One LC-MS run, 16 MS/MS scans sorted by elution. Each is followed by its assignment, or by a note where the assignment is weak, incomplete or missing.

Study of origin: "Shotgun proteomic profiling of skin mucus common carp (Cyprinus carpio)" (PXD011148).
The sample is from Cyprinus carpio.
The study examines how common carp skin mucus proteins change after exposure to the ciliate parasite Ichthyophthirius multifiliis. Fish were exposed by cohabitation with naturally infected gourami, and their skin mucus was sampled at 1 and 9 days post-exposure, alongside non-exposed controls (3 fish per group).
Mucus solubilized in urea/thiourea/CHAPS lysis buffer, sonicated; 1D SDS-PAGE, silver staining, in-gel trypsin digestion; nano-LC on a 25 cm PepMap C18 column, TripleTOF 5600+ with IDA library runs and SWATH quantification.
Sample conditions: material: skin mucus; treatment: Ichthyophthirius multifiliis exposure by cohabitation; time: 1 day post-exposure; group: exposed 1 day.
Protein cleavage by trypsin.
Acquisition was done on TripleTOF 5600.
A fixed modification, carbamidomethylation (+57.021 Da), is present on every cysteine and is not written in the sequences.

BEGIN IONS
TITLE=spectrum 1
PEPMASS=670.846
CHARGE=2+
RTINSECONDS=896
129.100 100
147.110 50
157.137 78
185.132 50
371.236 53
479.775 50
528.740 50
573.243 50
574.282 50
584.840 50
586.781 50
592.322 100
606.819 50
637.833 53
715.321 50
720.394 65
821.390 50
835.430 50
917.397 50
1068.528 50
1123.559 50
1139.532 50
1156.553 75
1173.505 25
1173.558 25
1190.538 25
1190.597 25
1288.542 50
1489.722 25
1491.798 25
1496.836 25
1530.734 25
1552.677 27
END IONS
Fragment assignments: {"y1-H2O": 129.100, "y1": 147.110, "y6": 720.394, "y7": 835.430, "b10": 1123.559, "y10-NH3": 1139.532, "y10": 1156.553}
Candidate sequences: {"ALGYTDKPNYAK": "90%"}

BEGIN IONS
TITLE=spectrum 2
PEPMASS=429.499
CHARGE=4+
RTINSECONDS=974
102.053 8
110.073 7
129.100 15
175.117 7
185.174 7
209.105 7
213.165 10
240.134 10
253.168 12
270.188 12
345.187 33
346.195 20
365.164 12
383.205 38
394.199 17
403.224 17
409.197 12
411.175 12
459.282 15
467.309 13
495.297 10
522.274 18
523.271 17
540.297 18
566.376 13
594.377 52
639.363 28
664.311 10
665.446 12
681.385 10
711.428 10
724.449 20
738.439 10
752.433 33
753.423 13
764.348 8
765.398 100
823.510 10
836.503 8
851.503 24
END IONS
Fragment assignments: {"imm(H)": 110.073, "y7++": 383.205, "y4": 403.224, "y5-NH3": 523.271, "y5": 540.297, "a5": 566.376, "b5": 594.377, "y7": 765.398, "a8": 823.510, "b8": 851.503}
Candidate sequences: {"VLRPQVSAVPQHAQGK": "90%"}

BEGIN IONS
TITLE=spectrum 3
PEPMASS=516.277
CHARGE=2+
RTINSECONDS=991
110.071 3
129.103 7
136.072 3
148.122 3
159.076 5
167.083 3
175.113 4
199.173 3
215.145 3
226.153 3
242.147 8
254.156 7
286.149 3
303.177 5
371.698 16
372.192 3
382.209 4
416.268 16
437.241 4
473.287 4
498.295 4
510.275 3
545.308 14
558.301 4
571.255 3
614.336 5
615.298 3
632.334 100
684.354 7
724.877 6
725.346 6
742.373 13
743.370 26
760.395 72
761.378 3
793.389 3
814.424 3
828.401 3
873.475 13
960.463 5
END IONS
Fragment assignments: {"b2": 159.076, "y2-NH3": 286.149, "y2": 303.177, "y6-H2O++": 371.698, "y6-NH3++": 372.192, "b4-H2O": 382.209, "y3": 416.268, "y7++": 437.241, "y4": 545.308, "y5-H2O": 614.336, "y5-NH3": 615.298, "y5": 632.334, "y6-H2O": 742.373, "y6-NH3": 743.370, "y6": 760.395, "y7": 873.475}
Candidate sequences: {"ASLQSEIQR": "99%"}

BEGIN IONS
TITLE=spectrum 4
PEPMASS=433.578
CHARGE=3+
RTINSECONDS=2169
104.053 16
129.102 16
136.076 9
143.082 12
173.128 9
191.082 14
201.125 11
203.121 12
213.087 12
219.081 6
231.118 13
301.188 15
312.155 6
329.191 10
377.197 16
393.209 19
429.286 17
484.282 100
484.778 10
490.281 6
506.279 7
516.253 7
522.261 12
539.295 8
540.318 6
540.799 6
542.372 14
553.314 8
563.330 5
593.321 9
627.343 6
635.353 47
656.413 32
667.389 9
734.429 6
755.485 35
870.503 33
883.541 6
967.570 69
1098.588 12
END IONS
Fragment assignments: {"imm(M)": 104.053, "y1-H2O": 129.102, "a2": 173.128, "b2": 201.125, "int PD": 213.087, "int SM": 219.081, "y3": 301.188, "int PDV": 312.155, "y4": 429.286, "y9++": 484.282, "y10-H2O++": 540.799, "y5": 542.372, "y11++": 593.321, "y6": 656.413, "y7": 755.485, "y8": 870.503, "y9": 967.570, "y10": 1098.588}
Candidate sequences: {"ISMPDVNLKGPK": "50%", "ISMPDVNIKGPK": "50%"}
The sequence fits with Ile and with Leu.

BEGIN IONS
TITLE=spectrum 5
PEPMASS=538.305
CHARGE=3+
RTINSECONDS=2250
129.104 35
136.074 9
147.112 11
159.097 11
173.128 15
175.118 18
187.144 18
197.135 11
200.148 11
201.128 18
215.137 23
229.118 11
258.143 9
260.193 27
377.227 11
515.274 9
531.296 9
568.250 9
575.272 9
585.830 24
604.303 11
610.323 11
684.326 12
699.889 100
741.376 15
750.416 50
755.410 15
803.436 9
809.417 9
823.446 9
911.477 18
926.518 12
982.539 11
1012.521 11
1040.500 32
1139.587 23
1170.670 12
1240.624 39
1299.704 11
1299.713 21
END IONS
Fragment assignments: {"y1-H2O": 129.104, "y1": 147.112, "a2": 187.144, "b2": 215.137, "y2": 260.193, "y10++": 585.830, "y12++": 699.889, "y13++": 750.416, "y8-NH3": 926.518, "y10": 1170.670, "y11": 1299.704}
Candidate sequences: {"ITVENLNRVNAELK": "90%"}

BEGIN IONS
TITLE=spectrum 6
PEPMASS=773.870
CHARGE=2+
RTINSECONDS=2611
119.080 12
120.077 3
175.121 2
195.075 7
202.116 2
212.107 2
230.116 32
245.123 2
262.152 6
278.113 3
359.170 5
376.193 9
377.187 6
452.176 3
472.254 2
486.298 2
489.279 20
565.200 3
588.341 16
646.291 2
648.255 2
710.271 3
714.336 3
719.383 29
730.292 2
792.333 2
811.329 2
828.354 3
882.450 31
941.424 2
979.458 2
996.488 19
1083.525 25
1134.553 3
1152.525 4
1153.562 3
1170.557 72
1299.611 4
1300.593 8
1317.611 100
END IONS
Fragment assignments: {"y1": 175.121, "a2": 202.116, "b2-H2O": 212.107, "b2": 230.116, "y2-NH3": 245.123, "y2": 262.152, "int NY": 278.113, "b3-H2O": 359.170, "y3": 376.193, "b3": 377.187, "int SSNY": 452.176, "y4-NH3": 472.254, "y4": 489.279, "y5": 588.341, "b6-NH3": 648.255, "y12-H2O++": 714.336, "y6": 719.383, "b7-NH3": 811.329, "b7": 828.354, "y7": 882.450, "y8-NH3": 979.458, "y8": 996.488, "y9": 1083.525, "y10-H2O": 1152.525, "y10": 1170.557, "y11-H2O": 1299.611, "y11-NH3": 1300.593, "y11": 1317.611}
Candidate sequences: {"TQFSSNYMVLNSR": "99%"}

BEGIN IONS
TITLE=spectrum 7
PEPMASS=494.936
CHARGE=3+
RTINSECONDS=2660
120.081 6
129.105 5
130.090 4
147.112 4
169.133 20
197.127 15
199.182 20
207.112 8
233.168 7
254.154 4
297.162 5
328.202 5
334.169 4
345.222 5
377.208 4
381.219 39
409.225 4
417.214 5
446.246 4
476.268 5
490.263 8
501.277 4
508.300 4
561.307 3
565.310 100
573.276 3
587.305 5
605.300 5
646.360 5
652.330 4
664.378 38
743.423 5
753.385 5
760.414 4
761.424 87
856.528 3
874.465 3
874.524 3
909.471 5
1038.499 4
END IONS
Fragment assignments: {"imm(F)": 120.081, "y1-H2O": 129.105, "y1": 147.112, "y9++": 381.219, "y6": 490.263, "y7": 561.307, "y9-H2O": 743.423, "y9": 761.424}
Candidate sequences: {"VIQYFASIAAGGSAK": "90%"}

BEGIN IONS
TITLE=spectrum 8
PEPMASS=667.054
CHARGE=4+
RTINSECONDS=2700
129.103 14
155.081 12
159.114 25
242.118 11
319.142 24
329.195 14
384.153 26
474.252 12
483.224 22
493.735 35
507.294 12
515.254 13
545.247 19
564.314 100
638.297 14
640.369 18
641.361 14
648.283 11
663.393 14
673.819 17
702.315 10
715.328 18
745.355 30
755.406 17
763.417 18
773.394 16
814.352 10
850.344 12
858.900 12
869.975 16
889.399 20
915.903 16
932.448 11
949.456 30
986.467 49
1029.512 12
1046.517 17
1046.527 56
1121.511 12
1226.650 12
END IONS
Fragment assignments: {"y1-H2O": 129.103, "b11++": 638.297, "b13-H2O++": 715.328}
Candidate sequences: {"EGDIYQDLGRQDGDTYDTLHPEK": "60%", "something else": "40%"}

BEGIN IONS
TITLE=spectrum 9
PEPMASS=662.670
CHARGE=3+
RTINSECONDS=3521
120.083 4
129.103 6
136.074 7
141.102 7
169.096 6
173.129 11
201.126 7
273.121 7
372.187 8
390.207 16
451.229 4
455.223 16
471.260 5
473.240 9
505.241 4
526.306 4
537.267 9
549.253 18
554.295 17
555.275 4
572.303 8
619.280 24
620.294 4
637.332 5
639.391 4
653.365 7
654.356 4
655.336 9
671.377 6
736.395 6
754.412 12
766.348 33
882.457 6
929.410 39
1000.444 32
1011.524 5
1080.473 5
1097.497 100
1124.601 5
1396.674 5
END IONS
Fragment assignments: {"a2": 173.129, "b2": 201.126, "y4": 526.306, "y9-NH3++": 554.295, "y5": 639.391, "y8": 1011.524, "y9": 1124.601}
Candidate sequences: {"ISIEM(ox)NGTLEDQLTHLR": "90%"}

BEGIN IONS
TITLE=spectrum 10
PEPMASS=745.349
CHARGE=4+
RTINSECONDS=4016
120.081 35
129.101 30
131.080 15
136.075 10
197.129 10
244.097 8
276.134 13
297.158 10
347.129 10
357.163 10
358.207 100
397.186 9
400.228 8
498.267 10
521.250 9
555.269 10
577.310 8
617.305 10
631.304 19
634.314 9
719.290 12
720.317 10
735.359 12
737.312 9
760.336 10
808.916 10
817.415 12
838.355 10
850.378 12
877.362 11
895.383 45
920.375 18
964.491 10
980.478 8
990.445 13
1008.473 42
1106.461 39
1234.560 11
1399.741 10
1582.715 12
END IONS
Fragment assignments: {"imm(F)": 120.081, "y1-H2O": 129.101, "y3++": 131.080, "imm(Y)": 136.075, "int FQ": 276.134, "y4": 358.207, "y6-H2O": 498.267, "y7": 631.304, "y8": 760.336, "b8": 838.355, "b9-H2O": 877.362, "b9": 895.383, "y9": 920.375, "b10-H2O": 990.445, "b10": 1008.473, "y10": 1106.461, "y11": 1234.560, "y14": 1582.715}
Candidate sequences: {"SADTGKDYGIFQINSFKWCEDGTPGGK": "90%"}

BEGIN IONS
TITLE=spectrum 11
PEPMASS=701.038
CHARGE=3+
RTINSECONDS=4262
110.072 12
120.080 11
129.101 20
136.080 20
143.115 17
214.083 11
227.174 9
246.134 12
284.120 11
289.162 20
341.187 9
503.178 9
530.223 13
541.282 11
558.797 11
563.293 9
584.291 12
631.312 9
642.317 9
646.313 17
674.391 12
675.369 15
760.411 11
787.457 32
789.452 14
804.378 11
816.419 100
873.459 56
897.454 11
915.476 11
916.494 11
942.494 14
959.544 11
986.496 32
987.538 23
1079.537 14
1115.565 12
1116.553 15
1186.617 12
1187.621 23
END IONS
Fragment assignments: {"imm(F)": 120.080, "y2": 289.162, "y5": 646.313, "y7": 816.419, "b8": 873.459, "y8": 915.476, "b10": 1115.565, "b11": 1186.617}
Candidate sequences: {"RPFTSNLGLEAVGIELDNR": "90%"}

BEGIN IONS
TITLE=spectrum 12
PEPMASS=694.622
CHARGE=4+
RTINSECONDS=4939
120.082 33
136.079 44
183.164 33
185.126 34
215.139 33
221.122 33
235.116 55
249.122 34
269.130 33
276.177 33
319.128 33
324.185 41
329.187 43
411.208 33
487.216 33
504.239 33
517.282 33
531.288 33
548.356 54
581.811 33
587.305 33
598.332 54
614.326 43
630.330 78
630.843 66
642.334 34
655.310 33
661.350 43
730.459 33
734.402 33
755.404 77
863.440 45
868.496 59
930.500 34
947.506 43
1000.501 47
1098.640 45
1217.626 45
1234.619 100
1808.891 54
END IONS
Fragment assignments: {"imm(F)": 120.082, "y4": 548.356, "a6": 614.326, "b6": 642.334, "b7": 755.404, "b8": 868.496, "y10-NH3": 1217.626, "y10": 1234.619, "y15": 1808.891}
Candidate sequences: {"LPPGNYLLVPTTFQPHHEADFLIR": "90%"}

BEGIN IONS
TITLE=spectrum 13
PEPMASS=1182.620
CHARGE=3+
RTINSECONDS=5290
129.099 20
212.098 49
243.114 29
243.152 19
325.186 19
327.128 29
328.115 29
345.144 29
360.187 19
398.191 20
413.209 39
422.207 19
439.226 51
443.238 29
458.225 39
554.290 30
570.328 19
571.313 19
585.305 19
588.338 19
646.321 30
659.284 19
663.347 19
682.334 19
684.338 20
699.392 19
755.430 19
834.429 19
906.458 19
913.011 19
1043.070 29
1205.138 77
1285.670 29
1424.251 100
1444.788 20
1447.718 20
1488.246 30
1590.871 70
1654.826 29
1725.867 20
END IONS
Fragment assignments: {"int QPV": 325.186, "b3-H2O": 327.128, "b3-NH3": 328.115, "b3": 345.144, "b4": 458.225, "b5-NH3": 554.290, "y4": 570.328, "b5": 571.313, "int PNLPY": 585.305, "b6-NH3": 682.334, "y22++": 1205.138, "y26++": 1424.251, "y15-CH4SO": 1590.871, "y16": 1725.867}
Candidate sequences: {"QSEILQPVQNPNLPYVAPISGGLREGM(ox)AFYLK": "60%", "something else": "40%"}

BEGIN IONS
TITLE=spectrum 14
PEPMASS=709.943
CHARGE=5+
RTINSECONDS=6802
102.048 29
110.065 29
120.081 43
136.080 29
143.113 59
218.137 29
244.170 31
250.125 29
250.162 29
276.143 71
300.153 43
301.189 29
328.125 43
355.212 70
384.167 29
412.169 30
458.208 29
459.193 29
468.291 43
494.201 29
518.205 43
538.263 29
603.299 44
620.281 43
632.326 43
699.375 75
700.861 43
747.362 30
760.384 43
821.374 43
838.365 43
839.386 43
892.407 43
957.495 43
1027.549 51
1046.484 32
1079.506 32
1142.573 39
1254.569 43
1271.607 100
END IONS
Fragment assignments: {"imm(F)": 120.081, "y3": 355.212, "y4": 468.291, "b8": 838.365, "y9": 1027.549, "b10": 1079.506, "y10": 1142.573, "y11-NH3": 1254.569, "y11": 1271.607}
Candidate sequences: {"FQSSAVM(ox)ALQESSEAYLVGLFEDTNLCAIHAK": "55%", "FQSSTVM(ox)ALQEASEGYLVGLFEDTNLCAIHAK": "5%", "something else": "40%"}
The fragments do not clearly separate these candidates.

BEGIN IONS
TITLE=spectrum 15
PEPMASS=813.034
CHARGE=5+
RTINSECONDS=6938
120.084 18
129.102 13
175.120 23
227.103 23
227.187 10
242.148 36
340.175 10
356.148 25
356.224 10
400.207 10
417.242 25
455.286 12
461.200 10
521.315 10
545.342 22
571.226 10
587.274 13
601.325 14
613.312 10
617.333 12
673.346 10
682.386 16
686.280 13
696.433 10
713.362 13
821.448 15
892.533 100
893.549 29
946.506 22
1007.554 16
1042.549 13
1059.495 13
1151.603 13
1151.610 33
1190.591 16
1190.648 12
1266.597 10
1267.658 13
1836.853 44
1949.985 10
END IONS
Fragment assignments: {"y1": 175.120, "int PE": 227.103, "b2": 242.148, "y3": 417.242, "int VLEL": 455.286, "int ELSM": 461.200, "y4": 545.342, "y5": 682.386, "b6": 696.433, "b14++": 821.448, "y7": 892.533, "y8": 1007.554, "y10": 1151.610, "y16": 1836.853, "y17": 1949.985}
Candidate sequences: {"LQVLELPYVKEELSMLILLPEESQDGSDPLHKLER": "90%"}

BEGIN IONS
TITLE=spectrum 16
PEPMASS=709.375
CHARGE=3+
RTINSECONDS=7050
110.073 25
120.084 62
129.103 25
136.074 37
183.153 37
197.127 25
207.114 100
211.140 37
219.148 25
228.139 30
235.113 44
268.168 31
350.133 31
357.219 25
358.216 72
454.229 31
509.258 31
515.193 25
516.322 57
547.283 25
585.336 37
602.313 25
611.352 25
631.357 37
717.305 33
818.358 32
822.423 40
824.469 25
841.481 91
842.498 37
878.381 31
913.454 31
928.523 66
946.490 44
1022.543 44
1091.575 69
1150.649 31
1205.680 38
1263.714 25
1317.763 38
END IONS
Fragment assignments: {"imm(Y)": 136.074, "a2": 207.114, "b3": 350.133, "y7": 822.423, "y15++": 824.469, "y17++": 946.490, "y9": 1022.543, "y10": 1150.649, "y11": 1263.714}
Candidate sequences: {"SFDELGDVIKTVYDNLVAK": "90%"}